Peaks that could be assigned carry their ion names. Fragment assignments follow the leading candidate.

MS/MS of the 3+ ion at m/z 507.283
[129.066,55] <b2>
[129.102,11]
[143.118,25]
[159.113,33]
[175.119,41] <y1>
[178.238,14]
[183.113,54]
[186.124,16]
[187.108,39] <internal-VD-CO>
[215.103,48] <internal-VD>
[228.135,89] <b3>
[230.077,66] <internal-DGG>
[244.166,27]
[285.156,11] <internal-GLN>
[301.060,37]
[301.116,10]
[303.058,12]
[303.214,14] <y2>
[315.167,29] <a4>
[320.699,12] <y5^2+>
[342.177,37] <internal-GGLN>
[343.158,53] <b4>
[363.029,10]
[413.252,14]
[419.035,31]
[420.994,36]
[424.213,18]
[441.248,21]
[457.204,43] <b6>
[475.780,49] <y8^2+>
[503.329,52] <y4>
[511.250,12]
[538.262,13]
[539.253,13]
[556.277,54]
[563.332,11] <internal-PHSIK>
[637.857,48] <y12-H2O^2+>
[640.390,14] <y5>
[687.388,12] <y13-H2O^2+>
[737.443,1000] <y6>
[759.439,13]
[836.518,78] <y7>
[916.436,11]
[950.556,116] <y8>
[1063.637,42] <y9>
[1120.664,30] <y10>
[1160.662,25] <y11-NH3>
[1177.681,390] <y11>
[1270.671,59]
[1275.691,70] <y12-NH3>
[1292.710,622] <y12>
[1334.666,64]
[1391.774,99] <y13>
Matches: {"GAVDGGLNVPHSIKR": 0.99}

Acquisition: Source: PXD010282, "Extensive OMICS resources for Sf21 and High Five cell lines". The study's record names Spodoptera frugiperda and Trichoplusia ni. The sample: strain: High Five; material: cells; extract: tryptic peptides, high pH reversed-phase prefractionated; method: MaxQuant Andromeda peak list, HCD FTMS. For digestion, trypsin was used. Where isotope peaks gave a fragment's charge, it was converted to its singly charged m/z.